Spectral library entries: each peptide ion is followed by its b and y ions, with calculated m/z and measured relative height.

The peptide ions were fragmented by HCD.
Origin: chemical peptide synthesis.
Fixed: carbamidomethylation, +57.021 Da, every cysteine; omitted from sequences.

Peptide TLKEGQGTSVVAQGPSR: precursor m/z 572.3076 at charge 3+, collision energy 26
[175.12]=302 y1
[215.14]=918 b2
[272.65]=482 y5 2+
[308.16]=553 y6 2+
[343.23]=247 b3
[357.69]=1140 b7 2+
[357.70]=1140 y7 2+
[359.20]=1215 y3
[407.23]=279 y8 2+
[408.22]=94 b8 2+
[416.23]=6196 y4
[450.75]=82 y9 2+
[451.73]=662 b9 2+
[501.27]=966 b10 2+
[501.27]=966 y10 2+
[544.28]=4822 y5
[550.80]=906 b11 2+
[586.32]=477 b12 2+
[615.32]=10000 y6
[650.35]=344 b13 2+
[657.36]=336 b6
[678.86]=235 b14 2+
[714.38]=7822 b7
[714.39]=7822 y7
[750.89]=989 y15 2+
[813.46]=1302 y8
[815.43]=576 b8
[900.49]=1168 y9
[902.46]=1787 b9
[1001.53]=2479 b10
[1001.54]=2479 y10
[1100.59]=616 b11
[1171.63]=295 b12

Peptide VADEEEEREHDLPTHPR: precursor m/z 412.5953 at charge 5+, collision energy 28
[171.11]=10000 b2
[175.12]=980 y1
[272.17]=3430 y2
[304.17]=2576 y5 2+
[360.71]=735 y6 2+
[409.23]=1611 y3
[505.91]=1670 y12 3+
[510.28]=1063 y4
[548.93]=3542 y13 3+
[591.94]=3257 y14 3+
[607.33]=6826 y5
[630.29]=4094 y15 3+

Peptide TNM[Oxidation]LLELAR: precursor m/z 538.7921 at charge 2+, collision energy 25
[175.12]=1227 y1
[216.10]=4905 b2
[246.16]=1921 y2
[301.19]=27 y5 2+
[357.73]=38 y6 2+
[359.24]=2527 y3
[363.13]=4175 b3
[431.25]=4072 y7 2+
[476.22]=2380 b4
[488.28]=7583 y4
[589.30]=1176 b5
[601.37]=10000 y5
[714.45]=7017 y6
[718.34]=450 b6
[831.43]=206 b7
[861.49]=6133 y7
[902.47]=144 b8
[975.53]=221 y8

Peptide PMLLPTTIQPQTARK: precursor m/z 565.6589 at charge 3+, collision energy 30
[147.11]=100 y1
[229.10]=2583 b2
[303.21]=67 y2
[342.18]=3235 b3
[350.71]=2197 y6 2+
[374.25]=215 y3
[414.74]=81 y7 2+
[455.27]=1760 b4
[471.28]=69 y8 2+
[475.30]=635 y4
[521.80]=277 y9 2+
[552.32]=53 b5
[572.33]=1193 y10 2+
[603.36]=656 y5
[620.85]=5718 y11 2+
[653.37]=338 b6
[677.40]=1456 y12 2+
[700.41]=10000 y6
[733.94]=721 y13 2+
[754.42]=1676 b7
[799.46]=342 y14 2+
[828.47]=2108 y7
[867.50]=253 b8
[941.55]=467 y8
[995.56]=92 b9
[1042.60]=380 y9
[1143.65]=219 y10
[1240.70]=520 y11

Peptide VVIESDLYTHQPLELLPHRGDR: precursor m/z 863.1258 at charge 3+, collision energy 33
[175.12]=6401 y1
[199.14]=10000 b2
[312.23]=2224 b3
[369.19]=648 y6 2+
[441.27]=836 b4
[482.28]=643 y8 2+
[643.32]=1832 b11 2+
[643.33]=1832 b6
[651.87]=3215 y11 2+
[715.90]=1611 y12 2+
[784.43]=3198 y13 2+
[834.95]=4849 y14 2+
[916.48]=4958 y15 2+
[973.02]=3259 y16 2+
[1030.54]=2979 y17 2+
[1074.05]=6782 y18 2+
[1138.57]=6289 y19 2+
[1195.12]=5957 y20 2+
[1302.73]=823 y11

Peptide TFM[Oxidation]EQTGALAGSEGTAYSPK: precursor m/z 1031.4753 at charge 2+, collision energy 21
[244.17]=2445 y2
[331.20]=3931 y3
[396.16]=627 b3
[494.26]=1243 y4
[525.20]=1104 b4
[565.30]=1123 y5
[653.26]=1855 b5
[666.35]=222 y6
[723.37]=1348 y7
[754.31]=2327 b6
[769.38]=249 y16 2+
[811.33]=706 b7
[833.90]=254 y17 2+
[852.41]=970 y8
[882.37]=3042 b8
[907.42]=3640 y18 2+
[939.44]=1466 y9
[980.95]=191 y19 2+
[995.45]=3850 b9
[996.46]=10000 y10
[1066.49]=4202 b10
[1067.50]=8975 y11
[1123.51]=585 b11
[1180.58]=5566 y12
[1210.54]=419 b12
[1251.62]=1683 y13
[1308.64]=5454 y14
[1339.58]=678 b13
[1409.69]=4634 y15
[1497.65]=423 b15
[1537.75]=1434 y16
[1568.69]=458 b16
[1666.79]=1414 y17
[1731.75]=1700 b17
[1818.79]=1198 b18

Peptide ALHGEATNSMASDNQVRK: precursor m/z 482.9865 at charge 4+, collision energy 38
[147.11]=2983 y1
[303.21]=3918 y2
[322.19]=5957 b3
[322.70]=2827 y5 2+
[379.21]=3210 b4
[380.21]=2727 y6 2+
[397.69]=546 b8 2+
[402.28]=4023 y3
[423.73]=8252 y7 2+
[459.24]=9526 y8 2+
[508.25]=5986 b5
[524.76]=1372 y9 2+
[530.34]=3262 y4
[568.28]=1154 y10 2+
[579.29]=5996 b6
[644.38]=8481 y5
[680.34]=1555 b7
[759.41]=5410 y6
[794.38]=1581 b8
[846.44]=10000 y7
[881.41]=1216 b9
[917.48]=9448 y8

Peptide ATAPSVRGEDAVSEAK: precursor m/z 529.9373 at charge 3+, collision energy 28
[147.11]=252 y1
[173.09]=833 b2
[218.15]=540 y2
[347.19]=45 y3
[434.22]=249 y4
[533.29]=75 y5
[580.80]=213 y11 2+
[604.33]=333 y6
[624.31]=1394 y12 2+
[672.84]=10000 y13 2+
[708.36]=5786 y14 2+
[758.88]=1090 y15 2+
[905.42]=57 y9

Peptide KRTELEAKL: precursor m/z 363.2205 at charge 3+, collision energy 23
[132.10]=10000 y1
[258.15]=1697 b4 2+
[260.20]=3299 y2
[287.18]=1451 y5 2+
[314.69]=2391 b5 2+
[331.23]=7528 y3
[379.21]=2927 b6 2+
[402.23]=659 y7 2+
[414.73]=3325 b7 2+
[460.28]=9935 y4
[478.78]=9150 b8 2+
[480.28]=4506 y8 2+
[515.29]=2073 b4
[573.36]=4466 y5
[628.38]=1158 b5
[757.42]=4658 b6
[828.46]=7431 b7

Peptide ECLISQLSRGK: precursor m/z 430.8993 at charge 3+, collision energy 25
[147.11]=79 y1
[204.13]=129 y2
[224.14]=170 y4 2+
[280.68]=294 y5 2+
[290.08]=576 b2
[344.71]=583 y6 2+
[360.24]=112 y3
[388.22]=10000 y7 2+
[403.16]=239 b3
[444.77]=7461 y8 2+
[447.27]=1464 y4
[501.31]=7373 y9 2+
[516.25]=123 b4
[560.35]=2037 y5
[581.32]=802 y10 2+
[603.28]=31 b5
[688.41]=573 y6
[775.44]=2000 y7
[888.53]=110 y8